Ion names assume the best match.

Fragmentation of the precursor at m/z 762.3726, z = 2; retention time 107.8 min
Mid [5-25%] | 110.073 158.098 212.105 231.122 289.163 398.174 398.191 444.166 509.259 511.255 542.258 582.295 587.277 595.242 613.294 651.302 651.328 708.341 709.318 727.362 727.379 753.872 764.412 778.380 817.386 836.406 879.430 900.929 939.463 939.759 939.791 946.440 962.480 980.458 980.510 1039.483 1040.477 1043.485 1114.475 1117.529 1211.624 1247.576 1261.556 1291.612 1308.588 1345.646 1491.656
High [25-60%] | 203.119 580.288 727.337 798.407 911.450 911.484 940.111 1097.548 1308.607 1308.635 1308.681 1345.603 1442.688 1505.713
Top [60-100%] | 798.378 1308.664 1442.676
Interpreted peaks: y2 +NR (289.163), y4 +GY (509.259), y5 +A (580.288), y6 +F (727.362), y7 +A (798.378), y8 +I (911.484), y9 +W (1097.548), y10 +N (1211.624), y11 +P (1308.635), y11-NH3 (1291.612), b6-H2O (708.341), b6-NH3 (709.318), prec-NH3++ (753.872)
Candidate sequences: {"NTPNWIAFAGYNR": 0.99}
Elemental formula: C70H98N20O19; Mass error: -0.7 ppm; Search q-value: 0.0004; Protein: Heat shock protein kDa (D915_009023, A0A2H1BWW3); Protein positions: 37-49; Protein's organism: Fasciola hepatica; Precursor neutral mass: 1522.731 Da; Order taken from the database: N1-T2, G10-Y11, N12-R13
Probably co-isolated: MVSMSVHIYQAEDLPPMHTDISNQFR/4 at m/z 762.36, with y5 (651.328), y6 (764.412), y7 (879.430), y11 (1345.646), y12 (1442.688)

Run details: The sample material stems from Fasciola hepatica. Digestion protease: trypsin.